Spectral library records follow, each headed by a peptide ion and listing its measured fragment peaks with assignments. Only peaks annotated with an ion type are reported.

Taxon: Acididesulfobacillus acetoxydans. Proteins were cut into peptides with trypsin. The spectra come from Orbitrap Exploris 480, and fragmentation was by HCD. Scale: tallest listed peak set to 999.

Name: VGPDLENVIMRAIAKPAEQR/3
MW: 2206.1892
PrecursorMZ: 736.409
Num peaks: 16
101.072 171 Q immonium
102.056 162 E immonium
104.054 163 M immonium
129.103 999 a(2)
175.120 455 y(1)
226.157 441 a(3)
303.180 158 y(2)
600.310 457 y(5)
684.378 768 y(18)+++
692.411 155 y(12)++
703.388 674 y(19)+++
798.957 490 y(14)++
863.480 708 y(15)++
920.024 503 y(16)++
977.531 419 y(17)++
1054.573 326 y(19)++
Estimated confidence: 0.99

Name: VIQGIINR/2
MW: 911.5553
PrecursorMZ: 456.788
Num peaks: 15
101.072 197 Q immonium
175.120 214 y(1)
185.166 632 a(2)
213.160 167 b(2)
272.136 51 y(2)-NH3
289.163 140 y(2)
299.174 42 internal IQG
341.219 41 b(3)
402.246 159 y(3)
493.313 70 b(5)-H2O
515.332 80 y(4)
572.354 657 y(5)
683.390 215 y(6)-NH3
700.414 999 y(6)
813.496 80 y(7)
Estimated confidence: 0.99

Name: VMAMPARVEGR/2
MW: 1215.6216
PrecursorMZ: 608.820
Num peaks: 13
104.054 999 M immonium
175.119 576 y(1)
203.123 307 a(2)
231.119 451 b(2)
232.142 789 y(2)
302.155 756 b(3)
392.725 226 y(7)++
443.229 261 y(4)-NH3
599.333 304 y(5)-NH3
767.417 788 y(7)-NH3
969.499 614 y(9)-NH3
985.498 614 b(9)
986.524 820 y(9)
Estimated confidence: 0.98